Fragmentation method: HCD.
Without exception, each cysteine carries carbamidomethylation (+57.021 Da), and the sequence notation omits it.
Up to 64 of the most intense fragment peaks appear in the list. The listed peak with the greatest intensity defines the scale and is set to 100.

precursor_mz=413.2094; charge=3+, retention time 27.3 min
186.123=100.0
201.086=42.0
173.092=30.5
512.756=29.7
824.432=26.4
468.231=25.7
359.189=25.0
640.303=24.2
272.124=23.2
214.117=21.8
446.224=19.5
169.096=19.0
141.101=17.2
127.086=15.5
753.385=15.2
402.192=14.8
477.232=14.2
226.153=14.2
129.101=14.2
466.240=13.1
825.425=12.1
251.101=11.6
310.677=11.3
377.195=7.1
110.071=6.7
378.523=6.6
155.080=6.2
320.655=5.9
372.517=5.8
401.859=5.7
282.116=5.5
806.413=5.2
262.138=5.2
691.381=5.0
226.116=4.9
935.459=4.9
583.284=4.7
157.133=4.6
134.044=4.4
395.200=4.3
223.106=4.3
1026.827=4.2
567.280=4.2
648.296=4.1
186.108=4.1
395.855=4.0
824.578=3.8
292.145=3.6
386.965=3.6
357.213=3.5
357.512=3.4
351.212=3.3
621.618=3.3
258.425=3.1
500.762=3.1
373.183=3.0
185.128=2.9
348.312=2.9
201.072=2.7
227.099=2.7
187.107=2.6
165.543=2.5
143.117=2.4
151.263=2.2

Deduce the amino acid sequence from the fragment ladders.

For precursor m/z 413.2094 and charge 3+: neutral mass 1236.606 Da.

Take water plus a proton (19.018) as the start and read the y series from the C-terminus:
y1 134.044: +115.026 = D
y2 262.138: +128.094 = K
y3 359.189: +97.051 = P
y4 446.224: +87.035 = S
y5 583.284: +137.060 = H
y6 640.303: +57.019 = G
y7 753.385: +113.082 = L/I
y8 824.432: +71.047 = A
The whole peptide (MH+) lies 413.18 above the last y ion, matching an unassigned stretch

Together the steps give (413.18 Da)ALGHSPKD, with each open stretch written as its mass. L = Leu or Ile.

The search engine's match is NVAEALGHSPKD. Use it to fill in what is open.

413.18 Da is NVAE, whose residues add up to 413.191.
The whole peptide comes to 1236.610 Da, against 1236.606 measured.

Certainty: confident, 99%
Explained peaks:
m/z 134.044: y1
m/z 262.138: y2
m/z 359.189: y3
m/z 446.224: y4
m/z 583.284: y5
m/z 292.145: y5++
m/z 640.303: y6
m/z 320.655: y6++
m/z 753.385: y7
m/z 377.195: y7++
m/z 824.432: y8
m/z 477.232: y9++
m/z 512.756: y10++
m/z 214.117: b2
m/z 806.413: y8-H2O
m/z 935.459: y9-H2O
m/z 468.231: y9-H2O++
m/z 186.123: a2
m/z 157.133: internal-AL-CO
m/z 173.092: internal-AE-CO
m/z 185.128: internal-AL
m/z 201.086: internal-AE
m/z 226.153: internal-PK
m/z 272.124: internal-AEA
m/z 282.116: internal-GHS
m/z 395.200: internal-LGHS
m/z 110.071: immonium H